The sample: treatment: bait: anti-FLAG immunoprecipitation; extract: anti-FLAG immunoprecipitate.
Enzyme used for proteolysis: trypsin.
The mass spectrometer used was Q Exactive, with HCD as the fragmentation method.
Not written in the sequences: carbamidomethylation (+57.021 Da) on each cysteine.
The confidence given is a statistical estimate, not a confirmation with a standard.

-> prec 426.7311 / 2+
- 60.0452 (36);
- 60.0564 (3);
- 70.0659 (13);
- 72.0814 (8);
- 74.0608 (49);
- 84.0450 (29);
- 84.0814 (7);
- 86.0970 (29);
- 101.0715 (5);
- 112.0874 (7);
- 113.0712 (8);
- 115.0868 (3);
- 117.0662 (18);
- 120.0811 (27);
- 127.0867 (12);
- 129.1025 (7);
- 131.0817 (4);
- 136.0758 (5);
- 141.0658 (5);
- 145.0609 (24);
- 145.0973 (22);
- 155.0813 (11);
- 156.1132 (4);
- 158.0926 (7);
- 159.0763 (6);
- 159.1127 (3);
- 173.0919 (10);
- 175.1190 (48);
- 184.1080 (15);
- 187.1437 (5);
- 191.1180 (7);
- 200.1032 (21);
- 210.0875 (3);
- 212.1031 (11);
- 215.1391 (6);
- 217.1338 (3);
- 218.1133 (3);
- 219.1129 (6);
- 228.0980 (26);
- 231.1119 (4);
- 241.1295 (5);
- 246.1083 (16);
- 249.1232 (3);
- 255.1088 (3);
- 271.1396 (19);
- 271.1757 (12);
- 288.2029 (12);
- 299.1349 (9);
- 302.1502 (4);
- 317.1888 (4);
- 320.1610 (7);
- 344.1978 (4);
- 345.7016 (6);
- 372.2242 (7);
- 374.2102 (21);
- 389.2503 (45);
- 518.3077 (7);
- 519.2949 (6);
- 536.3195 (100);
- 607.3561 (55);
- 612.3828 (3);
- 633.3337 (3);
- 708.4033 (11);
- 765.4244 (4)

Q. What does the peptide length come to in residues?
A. Residue count: 8.

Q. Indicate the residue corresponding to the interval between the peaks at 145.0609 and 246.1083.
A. A residue mass of 101.0477, that of threonine (T), matches the observed gap of 101.0474.

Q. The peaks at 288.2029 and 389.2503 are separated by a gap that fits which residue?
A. The gap is 101.0474, which matches threonine (T), residue mass 101.0477.

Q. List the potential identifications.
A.
#1 SGTAFTLR: 99%

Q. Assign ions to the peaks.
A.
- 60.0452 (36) a1;
- 60.0564 (3) unassigned;
- 70.0659 (13) unassigned;
- 72.0814 (8) unassigned;
- 74.0608 (49) immonium T;
- 84.0450 (29) unassigned;
- 84.0814 (7) unassigned;
- 86.0970 (29) immonium L/I;
- 101.0715 (5) unassigned;
- 112.0874 (7) immonium R-NH3;
- 113.0712 (8) unassigned;
- 115.0868 (3) unassigned;
- 117.0662 (18) a2;
- 120.0811 (27) immonium F;
- 127.0867 (12) unassigned;
- 129.1025 (7) unassigned;
- 131.0817 (4) GT-CO internal;
- 136.0758 (5) unassigned;
- 141.0658 (5) GT-H2O internal;
- 145.0609 (24) b2;
- 145.0973 (22) TA-CO internal;
- 155.0813 (11) TA-H2O internal;
- 156.1132 (4) unassigned;
- 158.0926 (7) y1-NH3;
- 159.0763 (6) GT internal;
- 159.1127 (3) unassigned;
- 173.0919 (10) TA internal;
- 175.1190 (48) y1;
- 184.1080 (15) unassigned;
- 187.1437 (5) TL-CO internal;
- 191.1180 (7) AF-CO internal;
- 200.1032 (21) unassigned;
- 210.0875 (3) unassigned;
- 212.1031 (11) unassigned;
- 215.1391 (6) TL internal;
- 217.1338 (3) unassigned;
- 218.1133 (3) a3;
- 219.1129 (6) AF internal;
- 228.0980 (26) b3-H2O;
- 231.1119 (4) FT-H2O internal;
- 241.1295 (5) unassigned;
- 246.1083 (16) b3;
- 249.1232 (3) FT internal;
- 255.1088 (3) unassigned;
- 271.1396 (19) unassigned;
- 271.1757 (12) y2-NH3;
- 288.2029 (12) y2;
- 299.1349 (9) b4-H2O;
- 302.1502 (4) TAF-H2O internal;
- 317.1888 (4) unassigned;
- 320.1610 (7) TAF internal;
- 344.1978 (4) unassigned;
- 345.7016 (6) y6-H2O++;
- 372.2242 (7) y3-NH3;
- 374.2102 (21) y7-H2O++;
- 389.2503 (45) y3;
- 518.3077 (7) y4-H2O;
- 519.2949 (6) y4-NH3;
- 536.3195 (100) y4;
- 607.3561 (55) y5;
- 612.3828 (3) unassigned;
- 633.3337 (3) unassigned;
- 708.4033 (11) y6;
- 765.4244 (4) y7